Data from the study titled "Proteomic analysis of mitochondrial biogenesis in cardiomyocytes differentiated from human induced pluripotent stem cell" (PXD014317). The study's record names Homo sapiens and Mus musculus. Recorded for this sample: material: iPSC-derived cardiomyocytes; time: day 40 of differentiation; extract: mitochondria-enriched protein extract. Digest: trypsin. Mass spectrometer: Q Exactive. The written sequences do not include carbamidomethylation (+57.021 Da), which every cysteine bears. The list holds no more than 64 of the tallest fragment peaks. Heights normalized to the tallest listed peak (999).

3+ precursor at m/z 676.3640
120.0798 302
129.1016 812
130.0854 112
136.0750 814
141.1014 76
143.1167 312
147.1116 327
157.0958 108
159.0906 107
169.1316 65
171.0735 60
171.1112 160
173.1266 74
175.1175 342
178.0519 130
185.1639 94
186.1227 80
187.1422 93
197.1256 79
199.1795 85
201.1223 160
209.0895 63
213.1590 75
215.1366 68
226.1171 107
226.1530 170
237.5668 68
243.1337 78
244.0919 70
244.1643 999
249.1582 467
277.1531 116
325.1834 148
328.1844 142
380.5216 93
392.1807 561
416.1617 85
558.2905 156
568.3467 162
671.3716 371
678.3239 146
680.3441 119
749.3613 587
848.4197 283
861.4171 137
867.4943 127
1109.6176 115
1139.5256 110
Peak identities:
y1 +K	147.1116
y2 +P	244.1643
y5 +AQD	558.2905
y6 +I	671.3716
y8 +PV	867.4943
y10 +KN	1109.6176
b2 +VG	157.0958
y1-NH3	130.0854
y2-H2O	226.1530
a2	129.1016
a3	186.1227
int PV-CO	169.1316
int VI-CO	185.1639
int PV	197.1256
int VI	213.1590
int IE-CO	215.1366
int IE	243.1337
int QD	244.0919
int YI-CO	249.1582
int YI	277.1531
imm. Y	136.0750
Best match: VGGGEYIELKNPVIAQDPK - very likely
Chemical formula: C91H147N23O29
Calculated mass: 2026.0735 Da
Precursor error: -1.6 ppm
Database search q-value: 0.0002
Species: Homo sapiens
Measured neutral mass: 2026.070 Da
Residues whose order the peaks leave open: V1-G2, G3-L9, K10-N11, P12-V13, A15-D17